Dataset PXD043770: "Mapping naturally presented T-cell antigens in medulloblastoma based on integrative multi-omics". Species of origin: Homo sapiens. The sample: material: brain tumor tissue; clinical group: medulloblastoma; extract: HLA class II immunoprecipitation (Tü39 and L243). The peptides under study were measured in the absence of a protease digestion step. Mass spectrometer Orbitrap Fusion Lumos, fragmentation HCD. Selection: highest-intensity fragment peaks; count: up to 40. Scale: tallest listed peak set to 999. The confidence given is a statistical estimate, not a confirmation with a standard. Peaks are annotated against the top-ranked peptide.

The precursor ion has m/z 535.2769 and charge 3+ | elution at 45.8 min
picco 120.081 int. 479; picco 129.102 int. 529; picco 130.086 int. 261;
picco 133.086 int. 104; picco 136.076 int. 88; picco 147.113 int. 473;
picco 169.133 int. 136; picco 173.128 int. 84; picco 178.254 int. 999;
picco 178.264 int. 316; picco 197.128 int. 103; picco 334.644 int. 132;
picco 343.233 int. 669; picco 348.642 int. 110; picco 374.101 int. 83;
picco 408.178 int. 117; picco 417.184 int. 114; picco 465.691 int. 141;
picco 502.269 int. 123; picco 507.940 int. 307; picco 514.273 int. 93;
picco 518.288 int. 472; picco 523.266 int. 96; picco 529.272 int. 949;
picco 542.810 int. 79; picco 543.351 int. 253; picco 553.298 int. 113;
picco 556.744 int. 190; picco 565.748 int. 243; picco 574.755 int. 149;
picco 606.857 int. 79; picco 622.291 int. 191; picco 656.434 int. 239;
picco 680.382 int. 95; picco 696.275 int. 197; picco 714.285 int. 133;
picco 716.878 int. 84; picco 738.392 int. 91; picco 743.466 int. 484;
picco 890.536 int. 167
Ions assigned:
immonium F 120.08
y1-H2O 129.10
y1-NH3 130.09
y1 147.11
internal PV-CO 169.13
internal PV 197.13
y3 343.23
b6-H2O^2 348.64
b3-H2O 374.10
b8-H2O^2 465.69
prec-H2O^3 529.27
y10^2 542.81
y5 543.35
b10-H2O^2 565.75
b10^2 574.76
y11^2 606.86
b11-H2O^2 622.29
y6 656.43
y12^2 680.38
b6-H2O 696.28
b6 714.29
y7 743.47
y8 890.54
Sequence: EDM[Oxidation]KGHFSISIPVK (0.99)
Modified residues: oxidation on M3
Chemical formula: C71H114N18O22S
Calculated mass: 1602.8076 Da
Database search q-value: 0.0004
Source protein: Alpha-2-macroglobulin (A2M, P01023)
Taxon: Homo sapiens
Measured neutral mass: 1602.809 Da
Residues whose order the peaks leave open: E1-D2, G5-H6, P12-V13